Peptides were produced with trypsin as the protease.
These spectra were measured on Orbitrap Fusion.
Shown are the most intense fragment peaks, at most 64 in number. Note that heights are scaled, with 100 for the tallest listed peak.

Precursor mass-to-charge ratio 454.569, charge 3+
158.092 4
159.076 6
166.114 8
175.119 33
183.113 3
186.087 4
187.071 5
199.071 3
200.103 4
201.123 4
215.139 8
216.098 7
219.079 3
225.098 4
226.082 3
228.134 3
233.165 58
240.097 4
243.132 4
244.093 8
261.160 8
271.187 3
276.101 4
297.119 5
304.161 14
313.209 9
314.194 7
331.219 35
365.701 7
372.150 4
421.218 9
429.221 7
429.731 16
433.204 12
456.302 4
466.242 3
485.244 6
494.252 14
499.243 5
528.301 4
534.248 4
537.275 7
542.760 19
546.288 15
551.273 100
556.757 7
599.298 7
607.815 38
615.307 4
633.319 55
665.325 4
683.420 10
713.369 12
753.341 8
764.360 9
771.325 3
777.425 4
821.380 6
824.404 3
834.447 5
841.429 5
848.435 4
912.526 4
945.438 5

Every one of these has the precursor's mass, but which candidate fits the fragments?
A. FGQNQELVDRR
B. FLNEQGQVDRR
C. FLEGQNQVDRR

The peptide is FLNEQGQVDRR (B). Matched b and y ions: 4 for A, 9 for B and 6 for C.

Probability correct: 0.99
Fragment annotation: y1-NH3 158.09, y2++ 166.11, y1 175.12, internal QG 186.09, internal NE-CO 216.10, internal NE-H2O 226.08, internal LN 228.13, a2 233.17, internal NE 244.09, b2 261.16, y2-H2O 313.21, y2-NH3 314.19, y2 331.22, y6++ 365.70, internal NEQ 372.15, y7-NH3++ 421.22, y3-NH3 429.22, y7++ 429.73, y8-H2O++ 485.24, y8++ 494.25, y9-NH3++ 542.76, y9++ 551.27, y10-NH3++ 599.30, y10++ 607.82, y6-NH3 713.37, y7-NH3 841.43
Further peaks fit a co-eluting peptide: SGMSLEER (2+), giving b3 276.10, y2 304.16, y3 433.20, y4 546.29, y5 633.32, y6 764.36, y7 821.38